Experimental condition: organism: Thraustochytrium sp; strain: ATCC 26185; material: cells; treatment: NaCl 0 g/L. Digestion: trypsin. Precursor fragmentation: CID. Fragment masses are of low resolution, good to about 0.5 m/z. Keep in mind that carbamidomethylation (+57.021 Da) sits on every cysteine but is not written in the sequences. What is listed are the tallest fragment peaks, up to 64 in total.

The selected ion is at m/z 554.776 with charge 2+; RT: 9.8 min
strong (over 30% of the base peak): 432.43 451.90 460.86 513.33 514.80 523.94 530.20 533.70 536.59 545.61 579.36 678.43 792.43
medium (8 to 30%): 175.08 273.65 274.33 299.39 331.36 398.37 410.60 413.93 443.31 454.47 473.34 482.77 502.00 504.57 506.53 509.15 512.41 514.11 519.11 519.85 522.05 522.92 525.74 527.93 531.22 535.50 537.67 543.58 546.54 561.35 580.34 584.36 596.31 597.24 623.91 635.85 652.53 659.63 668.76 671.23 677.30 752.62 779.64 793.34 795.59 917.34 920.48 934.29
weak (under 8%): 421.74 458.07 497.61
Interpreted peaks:
mz,ion
175.08,y1
274.33,y2
331.36,y3
432.43,y4
579.36,y5
678.43,y6
792.43,y7
920.48,y8
460.86,y8++
530.20,b5
677.30,b6
561.35,y5-H2O
513.33,b5-NH3
545.61,prec-H2O++
531.22,b5 M+1
580.34,y5 M+1
793.34,y7 M+1
Best match: TSQNVM[Oxidation]TGVR
Confidence: 99%
Chemical formula: C43H77N15O17S | Precursor neutral mass: 1107.537 Da | Order taken from the database: T1-S2